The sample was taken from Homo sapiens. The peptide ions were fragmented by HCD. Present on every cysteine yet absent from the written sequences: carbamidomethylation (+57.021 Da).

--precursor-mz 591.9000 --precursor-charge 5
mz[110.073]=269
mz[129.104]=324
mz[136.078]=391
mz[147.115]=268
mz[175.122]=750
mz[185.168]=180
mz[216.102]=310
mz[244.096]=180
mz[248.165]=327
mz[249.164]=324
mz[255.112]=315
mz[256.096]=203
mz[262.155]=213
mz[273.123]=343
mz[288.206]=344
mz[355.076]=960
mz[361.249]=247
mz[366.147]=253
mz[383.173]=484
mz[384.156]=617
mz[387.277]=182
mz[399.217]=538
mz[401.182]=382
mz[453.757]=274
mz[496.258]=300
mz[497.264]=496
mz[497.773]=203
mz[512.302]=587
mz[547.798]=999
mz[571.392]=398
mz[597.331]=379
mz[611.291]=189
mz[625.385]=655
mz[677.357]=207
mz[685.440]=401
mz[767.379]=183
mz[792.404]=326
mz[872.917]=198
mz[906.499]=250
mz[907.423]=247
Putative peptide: DHKPLKMHCRDCALVTSSGHLLHSR [fairly confident]
Formula: C123H203N43O36S3; Error: +3.3 ppm; Cleavages seen: 9 of 24; Protein match: Alpha-N-acetylgalactosaminide alpha-2,6-sialyltransferase 5 (ST6GALNAC5, Q9BVH7); Location: 85-109; Species: Homo sapiens; Observed mass: 2954.464 Da; Order not shown by the fragments: D1-L14, S18-H20
What each peak is: {"y1": 175.122, "y2": 262.155, "y3": 399.217, "y4": 512.302, "y5": 625.385, "y8": 906.499, "y8^2": 453.757, "y9^2": 497.264, "y10^2": 547.798, "y11^2": 597.331, "b14-H2O^2": 872.917, "int. PLKMHC": 767.379, "imm(H)": 110.073}